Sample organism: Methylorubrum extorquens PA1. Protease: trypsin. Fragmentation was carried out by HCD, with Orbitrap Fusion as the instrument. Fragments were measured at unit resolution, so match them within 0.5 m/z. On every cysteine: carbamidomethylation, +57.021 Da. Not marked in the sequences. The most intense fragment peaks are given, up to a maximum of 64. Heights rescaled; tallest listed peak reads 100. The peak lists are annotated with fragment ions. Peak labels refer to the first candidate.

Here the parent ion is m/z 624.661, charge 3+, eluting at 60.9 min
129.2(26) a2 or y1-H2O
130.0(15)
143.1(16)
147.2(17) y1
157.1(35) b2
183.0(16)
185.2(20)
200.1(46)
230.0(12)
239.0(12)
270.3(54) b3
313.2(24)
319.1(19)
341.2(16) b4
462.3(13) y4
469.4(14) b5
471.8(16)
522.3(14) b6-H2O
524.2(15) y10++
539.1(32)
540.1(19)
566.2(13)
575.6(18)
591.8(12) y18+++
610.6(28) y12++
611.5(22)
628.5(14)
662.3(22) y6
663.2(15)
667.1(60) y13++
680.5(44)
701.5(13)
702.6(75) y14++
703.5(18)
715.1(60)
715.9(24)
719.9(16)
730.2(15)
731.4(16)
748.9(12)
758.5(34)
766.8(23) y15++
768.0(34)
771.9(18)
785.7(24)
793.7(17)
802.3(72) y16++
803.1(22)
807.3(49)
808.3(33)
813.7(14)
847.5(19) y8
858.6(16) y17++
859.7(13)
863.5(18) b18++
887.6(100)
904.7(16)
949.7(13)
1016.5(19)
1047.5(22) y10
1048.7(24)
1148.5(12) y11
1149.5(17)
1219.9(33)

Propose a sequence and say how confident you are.
VGLAQAIATAEGKAEGEEK
Chance of being right: 0.99

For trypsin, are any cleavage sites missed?
Total missed: 1 (after K13).

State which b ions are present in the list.
b2, b3, b4, b5 and b18.

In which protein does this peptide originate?
PepSY domain-containing protein (KEC54_22350, A0AAX3WCC1), residues 63 to 81 (shared; other genes: 2).

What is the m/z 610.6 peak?
That's y12++ at m/z 610.6, in other words the last 12 residues (ATAEGKAEGEEK), charge 2+.